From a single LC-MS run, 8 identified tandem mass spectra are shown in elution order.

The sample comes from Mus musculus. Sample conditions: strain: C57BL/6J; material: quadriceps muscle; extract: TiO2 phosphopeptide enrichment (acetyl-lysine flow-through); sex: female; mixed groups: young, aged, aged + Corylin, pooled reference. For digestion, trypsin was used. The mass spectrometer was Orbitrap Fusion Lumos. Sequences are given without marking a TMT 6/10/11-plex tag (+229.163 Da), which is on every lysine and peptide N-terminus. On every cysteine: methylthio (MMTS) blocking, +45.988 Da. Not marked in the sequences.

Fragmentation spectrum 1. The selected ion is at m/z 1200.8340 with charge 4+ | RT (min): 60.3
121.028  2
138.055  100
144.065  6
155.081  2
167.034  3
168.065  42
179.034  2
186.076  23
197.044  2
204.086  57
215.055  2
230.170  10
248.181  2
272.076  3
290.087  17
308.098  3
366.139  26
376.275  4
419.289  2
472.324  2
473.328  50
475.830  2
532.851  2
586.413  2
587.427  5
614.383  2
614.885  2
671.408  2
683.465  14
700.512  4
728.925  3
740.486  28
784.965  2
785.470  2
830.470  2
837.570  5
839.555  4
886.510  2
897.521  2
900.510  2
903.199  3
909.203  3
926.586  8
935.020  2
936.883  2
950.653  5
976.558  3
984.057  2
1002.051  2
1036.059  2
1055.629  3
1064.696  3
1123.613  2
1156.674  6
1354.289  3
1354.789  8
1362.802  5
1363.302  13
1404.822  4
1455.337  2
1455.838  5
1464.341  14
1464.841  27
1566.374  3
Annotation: oxonium HexNAc fragment (138.055) | oxonium HexNAc (204.086) | y2 (473.328) | oxonium HexNAc-2H2O (168.065) | y5 (740.486) | Y1^2 13C (1464.841) | oxonium HexHexNAc (366.139) | oxonium HexNAc-H2O (186.076) | oxonium NeuGc-H2O (290.087) | y4 (683.465) | Y1^2 (1464.341) | Y0^2 13C (1363.302) | tag ion (230.170) | y7 (926.586) | oxonium HexNAc fragment (144.065) | y9 (1156.674) | b8 (1455.838) | b3 (837.570) | Y0^2 (1362.802) | b4 (950.653) | b1 (587.427) | b2 (700.512) | y1 (376.275) | y6 (839.555) | y8 (1055.629) | Y1^3 (976.558) | b5 (1064.696) | oxonium NeuGc (308.098) | b9^2 13C (785.470) | int. GP (155.081) | b9^2 (784.965) | b7^2 (671.408) | b3^2 (419.289) | b5^2 (532.851) | y3 (586.413) | b12-NH3^2 (935.020) | b13-H2O^2 (984.057) | b6^2 13C (614.885) | b6^2 (614.383) | b4^2 (475.830)
Best hit: KLHINYNN(+2074.71)LTESVGPLPK isolated at M+1, high, 90%
Calculated mass: 4798.3037 Da | Stretches of unproven order: none

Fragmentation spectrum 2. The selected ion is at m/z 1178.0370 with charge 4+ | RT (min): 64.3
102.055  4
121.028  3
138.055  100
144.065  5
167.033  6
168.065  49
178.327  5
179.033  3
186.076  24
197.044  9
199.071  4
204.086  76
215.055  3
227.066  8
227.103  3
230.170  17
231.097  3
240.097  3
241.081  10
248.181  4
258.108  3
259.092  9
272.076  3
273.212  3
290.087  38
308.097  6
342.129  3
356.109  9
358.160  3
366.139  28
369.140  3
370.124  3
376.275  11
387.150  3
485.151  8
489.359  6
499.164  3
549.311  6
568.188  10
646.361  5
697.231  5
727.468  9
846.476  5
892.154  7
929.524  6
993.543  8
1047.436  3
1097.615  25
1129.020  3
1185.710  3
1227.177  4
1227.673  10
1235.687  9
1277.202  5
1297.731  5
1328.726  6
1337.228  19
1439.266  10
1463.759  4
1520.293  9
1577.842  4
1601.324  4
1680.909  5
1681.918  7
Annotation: oxonium HexNAc fragment (138.055) | oxonium HexNAc (204.086) | oxonium HexNAc-2H2O (168.065) | oxonium NeuGc-H2O (290.087) | oxonium HexHexNAc (366.139) | y8 (1097.615) | oxonium HexNAc-H2O (186.076) | Y1^2 (1337.228) | tag ion (230.170) | y1 (376.275) | Y0^2 (1235.687) | y4 (727.468) | y14 13C (1681.918) | oxonium NeuGc (308.097) | y6 (929.524) | y2 (489.359) | y8^2 (549.311) | oxonium HexNAc fragment (144.065) | y14 (1680.909) | y10 (1297.731)
Best hit: VN(+2236.76)LSFPSAQSLPASDTHLK isolated at M+2, high, 90%
Calculated mass: 4706.1256 Da | Stretches of unproven order: V1-F5, P6-Q9, S10-L11, P12-A13, S14-D15, T16-H17

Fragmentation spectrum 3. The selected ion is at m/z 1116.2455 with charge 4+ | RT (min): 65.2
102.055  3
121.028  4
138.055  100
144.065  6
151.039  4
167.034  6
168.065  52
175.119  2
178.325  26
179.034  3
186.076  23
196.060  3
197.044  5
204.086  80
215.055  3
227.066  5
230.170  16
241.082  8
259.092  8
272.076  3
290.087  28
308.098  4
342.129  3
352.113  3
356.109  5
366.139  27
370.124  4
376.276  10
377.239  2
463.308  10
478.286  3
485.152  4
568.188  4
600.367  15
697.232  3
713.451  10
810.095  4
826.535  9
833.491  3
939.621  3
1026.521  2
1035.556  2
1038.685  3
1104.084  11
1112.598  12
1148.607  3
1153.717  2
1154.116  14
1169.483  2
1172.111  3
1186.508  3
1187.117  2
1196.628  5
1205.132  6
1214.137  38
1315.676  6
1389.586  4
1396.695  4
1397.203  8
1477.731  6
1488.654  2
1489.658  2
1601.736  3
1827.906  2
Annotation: oxonium HexNAc fragment (138.055) | oxonium HexNAc (204.086) | oxonium HexNAc-2H2O (168.065) | Y1^2 (1214.137) | oxonium NeuGc-H2O (290.087) | oxonium HexHexNAc (366.139) | oxonium HexNAc-H2O (186.076) | tag ion (230.170) | y3 (600.367) | Y0^2 (1112.598) | y1 (376.276) | y2 (463.308) | y4 (713.451) | y5 (826.535) | Y3^2 13C (1397.203) | oxonium HexNAc fragment (144.065) | Y4^2 (1477.731) | Y2^2 (1315.676) | oxonium NeuGc (308.098) | Y3^2 (1396.695) | y7 (1038.685) | b2 (478.286) | y6 (939.621) | b8 (1186.508) | b1 (377.239) | y8 (1153.717) | b8-NH3 (1169.483)
Best hit: FTCN(+2236.76)QTTDVIIIHSK isolated at M+1, high, 90%
Calculated mass: 4459.9420 Da | Stretches of unproven order: C3-T7

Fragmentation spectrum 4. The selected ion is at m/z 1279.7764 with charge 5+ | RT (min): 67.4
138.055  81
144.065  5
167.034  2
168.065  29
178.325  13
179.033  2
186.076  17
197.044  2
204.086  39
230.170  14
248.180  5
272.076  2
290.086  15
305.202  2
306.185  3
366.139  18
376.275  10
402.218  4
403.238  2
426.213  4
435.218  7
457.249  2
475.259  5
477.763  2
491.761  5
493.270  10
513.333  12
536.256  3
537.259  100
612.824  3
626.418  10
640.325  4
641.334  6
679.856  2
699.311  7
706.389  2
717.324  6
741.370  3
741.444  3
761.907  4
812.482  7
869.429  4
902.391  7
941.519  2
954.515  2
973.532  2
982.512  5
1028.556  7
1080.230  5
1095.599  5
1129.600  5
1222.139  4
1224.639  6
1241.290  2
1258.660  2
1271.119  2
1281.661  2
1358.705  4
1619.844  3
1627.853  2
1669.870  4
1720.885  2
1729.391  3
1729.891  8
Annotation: oxonium HexNAc fragment (138.055) | oxonium HexNAc (204.086) | oxonium HexNAc-2H2O (168.065) | oxonium HexHexNAc (366.139) | oxonium HexNAc-H2O (186.076) | tag ion (230.170) | y2 (513.333) | y1 (376.275) | y3 (626.418) | Y1^2 13C (1729.891) | b6^2 (435.218) | y7 (1028.556) | y5 (812.482) | b9 (1224.639) | b10^2 (641.334) | b7 (982.512) | y8 (1129.600) | b8 (1095.599) | oxonium HexNAc fragment (144.065) | b7^2 (491.761) | y10 (1358.705) | b6 (869.429) | b2 (402.218) | b6-H2O^2 (426.213) | b13 (1669.870) | b12^2 (761.907) | b4 (640.325) | b5 (741.370) | Y1^2 (1729.391) | b9^2 (612.824) | y4 (741.444) | y10^2 (679.856) | a7 (954.515) | y3-NH3^2 (305.202) | b10 (1281.661) | Y0^2 (1627.853) | y6 (941.519)
Best hit: GDTHTQILEGLQFNLTQTSEADIHK plus an N-glycan near 3139 Da; its composition is open, taking the precursor as the M+1 isotope peak, high, 90%

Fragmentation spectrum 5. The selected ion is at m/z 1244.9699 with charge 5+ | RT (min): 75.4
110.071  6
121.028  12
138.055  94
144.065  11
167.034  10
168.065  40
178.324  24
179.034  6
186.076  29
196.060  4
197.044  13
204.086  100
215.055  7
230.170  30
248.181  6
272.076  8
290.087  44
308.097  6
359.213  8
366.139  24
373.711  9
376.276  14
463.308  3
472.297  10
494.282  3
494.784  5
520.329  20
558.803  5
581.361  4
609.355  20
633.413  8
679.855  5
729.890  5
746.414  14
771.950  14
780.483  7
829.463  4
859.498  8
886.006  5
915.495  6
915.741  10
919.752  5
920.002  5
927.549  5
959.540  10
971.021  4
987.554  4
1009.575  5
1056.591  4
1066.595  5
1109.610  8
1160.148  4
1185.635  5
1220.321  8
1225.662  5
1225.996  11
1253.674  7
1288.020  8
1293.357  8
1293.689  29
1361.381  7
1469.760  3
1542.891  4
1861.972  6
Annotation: oxonium HexNAc (204.086) | oxonium HexNAc fragment (138.055) | oxonium NeuGc-H2O (290.087) | oxonium HexNAc-2H2O (168.065) | tag ion (230.170) | oxonium HexNAc-H2O (186.076) | Y1^3 13C (1293.689) | oxonium HexHexNAc (366.139) | b3 (609.355) | y3 (520.329) | b4 (746.414) | y9^2 (771.950) | y1 (376.276) | Y0^3 13C (1225.996) | oxonium HexNAc fragment (144.065) | b2 (472.297) | y12^2 (959.540) | b4^2 (373.711) | b1 (359.213) | y4 (633.413) | y15^2 (1109.610) | b5 (859.498) | Y1^3 (1293.357) | y5 (780.483) | oxonium NeuGc (308.097) | H immonium (110.071) | b6^2 13C (494.784) | y6 (927.549) | y11^2 (886.006) | b7^2 (558.803) | b9^2 (679.855) | Y0^3 (1225.662) | y8 (1185.635) | a3 (581.361) | b6 (987.554) | y9 (1542.891) | y7 (1056.591) | y10^2 (829.463) | y2 (463.308) | b6^2 (494.282)
Best hit: ELHHLQEQN(+2543.85)VSNVFLDKEEFFIGSK isolated at M+2, high, 90%
Calculated mass: 6217.8239 Da | Stretches of unproven order: Q8-N9, S11-V13

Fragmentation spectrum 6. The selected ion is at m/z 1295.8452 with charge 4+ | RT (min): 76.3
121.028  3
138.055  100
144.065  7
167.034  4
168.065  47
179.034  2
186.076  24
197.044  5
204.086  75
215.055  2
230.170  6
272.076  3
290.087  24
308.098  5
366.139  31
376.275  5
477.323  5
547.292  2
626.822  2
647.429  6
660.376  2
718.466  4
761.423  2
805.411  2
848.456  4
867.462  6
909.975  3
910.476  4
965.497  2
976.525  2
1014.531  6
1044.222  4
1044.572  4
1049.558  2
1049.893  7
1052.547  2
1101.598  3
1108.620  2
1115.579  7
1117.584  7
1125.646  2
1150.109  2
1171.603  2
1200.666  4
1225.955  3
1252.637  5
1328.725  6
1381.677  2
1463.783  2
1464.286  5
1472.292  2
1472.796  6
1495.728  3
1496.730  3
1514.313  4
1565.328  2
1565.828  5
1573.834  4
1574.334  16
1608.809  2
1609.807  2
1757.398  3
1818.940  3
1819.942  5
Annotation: oxonium HexNAc fragment (138.055) | oxonium HexNAc (204.086) | oxonium HexNAc-2H2O (168.065) | oxonium HexHexNAc (366.139) | oxonium NeuGc-H2O (290.087) | oxonium HexNAc-H2O (186.076) | oxonium HexNAc fragment (144.065) | y8 (1115.579) | Y1^3 13C (1049.893) | Y0^2 13C (1472.796) | tag ion (230.170) | y7 (1014.531) | y4 (647.429) | y6 (867.462) | y1 (376.275) | y14 13C (1819.942) | oxonium NeuGc (308.098) | y2 (477.323) | y9 (1252.637) | y5 (718.466) | y14^2 13C (910.476) | Y1^2 (1573.834) | y14 (1818.940) | y11 13C (1496.730) | y11 (1495.728) | y14^2 (909.975) | Y1^3 (1049.558) | y10 (1381.677) | y15-NH3^2 (965.497) | y12 13C (1609.807) | Y0^2 (1472.292) | y9^2 (626.822) | y12 (1608.809) | b9 (1125.646) | y19^2 (1150.109) | b9-NH3 (1108.620)
Best hit: N(+2236.76)LTSPVGVQPILNEHTFCAGLTK, high, 90%
Calculated mass: 5179.3386 Da | Stretches of unproven order: N1-S4, P5-Q9, P10-I11, G20-L21

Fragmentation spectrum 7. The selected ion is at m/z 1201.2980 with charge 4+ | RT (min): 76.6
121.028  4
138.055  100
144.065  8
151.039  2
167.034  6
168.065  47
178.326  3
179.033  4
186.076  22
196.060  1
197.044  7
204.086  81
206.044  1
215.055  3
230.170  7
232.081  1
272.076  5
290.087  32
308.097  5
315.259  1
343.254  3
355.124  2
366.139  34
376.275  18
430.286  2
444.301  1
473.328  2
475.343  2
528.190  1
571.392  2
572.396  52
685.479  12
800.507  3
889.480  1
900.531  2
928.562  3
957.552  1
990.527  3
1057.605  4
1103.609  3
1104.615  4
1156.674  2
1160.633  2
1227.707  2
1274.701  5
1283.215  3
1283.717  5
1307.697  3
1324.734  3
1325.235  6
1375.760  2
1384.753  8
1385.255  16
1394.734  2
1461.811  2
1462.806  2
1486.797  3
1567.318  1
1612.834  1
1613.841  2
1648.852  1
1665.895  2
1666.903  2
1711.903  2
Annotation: oxonium HexNAc fragment (138.055) | oxonium HexNAc (204.086) | y3 (572.396) | oxonium HexNAc-2H2O (168.065) | oxonium HexHexNAc (366.139) | oxonium NeuGc-H2O (290.087) | oxonium HexNAc-H2O (186.076) | y1 (376.275) | Y1^2 13C (1385.255) | y4 (685.479) | Y1^2 (1384.753) | oxonium HexNAc fragment (144.065) | tag ion (230.170) | oxonium NeuGc (308.097) | Y0^2 13C (1283.717) | y7 (1057.605) | b8 (1104.615) | y5 (800.507) | Y0^2 (1283.215) | b1 (343.254) | y6 (928.562) | y13 13C (1666.903) | y8 (1156.674) | y2 (475.343) | y11 13C (1462.806) | y9 (1227.707) | y11 (1461.811) | y13 (1665.895) | b6 (900.531) | b2 (444.301) | b7 (957.552) | oxonium Hex2HexNAc (528.190) | a1 (315.259) | Y3^2 (1567.318)
Best hit: LTN(+2236.76)QTLGFSFAVEQDIPVK, high, 90%
Calculated mass: 4801.1879 Da | Stretches of unproven order: N3-L6, S9-F10

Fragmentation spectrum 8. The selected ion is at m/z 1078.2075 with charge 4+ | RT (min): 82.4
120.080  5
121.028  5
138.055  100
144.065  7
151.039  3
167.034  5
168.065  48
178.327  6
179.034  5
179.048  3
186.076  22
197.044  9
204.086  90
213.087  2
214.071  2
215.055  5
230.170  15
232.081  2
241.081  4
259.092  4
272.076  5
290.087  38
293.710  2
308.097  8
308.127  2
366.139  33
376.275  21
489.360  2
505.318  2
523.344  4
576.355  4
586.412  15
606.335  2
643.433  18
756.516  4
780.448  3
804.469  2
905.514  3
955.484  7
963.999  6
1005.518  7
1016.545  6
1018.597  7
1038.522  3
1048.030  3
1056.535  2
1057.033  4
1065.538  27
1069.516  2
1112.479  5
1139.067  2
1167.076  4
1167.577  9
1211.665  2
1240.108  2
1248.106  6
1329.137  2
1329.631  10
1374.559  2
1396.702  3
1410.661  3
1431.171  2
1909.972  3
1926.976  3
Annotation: oxonium HexNAc fragment (138.055) | oxonium HexNAc (204.086) | oxonium HexNAc-2H2O (168.065) | oxonium NeuGc-H2O (290.087) | oxonium HexHexNAc (366.139) | Y1^2 (1065.538) | oxonium HexNAc-H2O (186.076) | y1 (376.275) | y4 (643.433) | y3 (586.412) | tag ion (230.170) | Y2^2 13C (1167.577) | oxonium NeuGc (308.097) | y7 (1018.597) | oxonium HexNAc fragment (144.065) | Y0^2 (963.999) | Y3^2 (1248.106) | Y2^2 (1167.076) | y5 (756.516) | y6 (905.514) | Y0 (1926.976) | y3^2 (293.710) | y2 (489.360) | Y4^2 (1329.137) | Y2+Fuc^2 (1240.108)
Best hit: NSTLCDLCIGPLK carrying about 2383 Da of N-glycan of unsettled composition, high, 90%